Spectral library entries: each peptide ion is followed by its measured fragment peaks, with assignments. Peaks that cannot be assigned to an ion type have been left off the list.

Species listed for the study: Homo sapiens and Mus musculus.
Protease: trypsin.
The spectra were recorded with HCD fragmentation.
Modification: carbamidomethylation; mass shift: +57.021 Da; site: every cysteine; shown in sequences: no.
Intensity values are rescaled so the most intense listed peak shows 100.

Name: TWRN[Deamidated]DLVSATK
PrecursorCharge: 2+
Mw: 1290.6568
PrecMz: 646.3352
peaks:
  129.102: 100  # y1-H2O
  130.086: 71  # y1-NH3
  147.113: 99  # y1
  230.149: 25  # y2-H2O
  248.161: 83  # y2
  319.198: 23  # y3
  406.230: 46  # y4
  559.264: 47  # b4
  637.332: 19  # prec-H2O(2+)
  674.286: 48  # b5
  787.370: 42  # b6
  858.449: 29  # a7
  886.442: 41  # b7
  955.469: 22  # b8-H2O
  973.478: 26  # b8
  1016.514: 40  # a9
  1044.508: 38  # b9
ID confidence: very strong

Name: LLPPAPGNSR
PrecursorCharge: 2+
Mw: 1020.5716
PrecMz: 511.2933
peaks:
  175.119: 21  # y1
  199.180: 24  # a2
  227.175: 6  # b2
  245.124: 8  # y2-NH3
  262.151: 10  # y2
  349.682: 33  # y7(2+)
  398.208: 100  # y8(2+)
  589.367: 8  # b6
  601.305: 15  # y6
  698.357: 67  # y7
  795.410: 27  # y8
ID confidence: very strong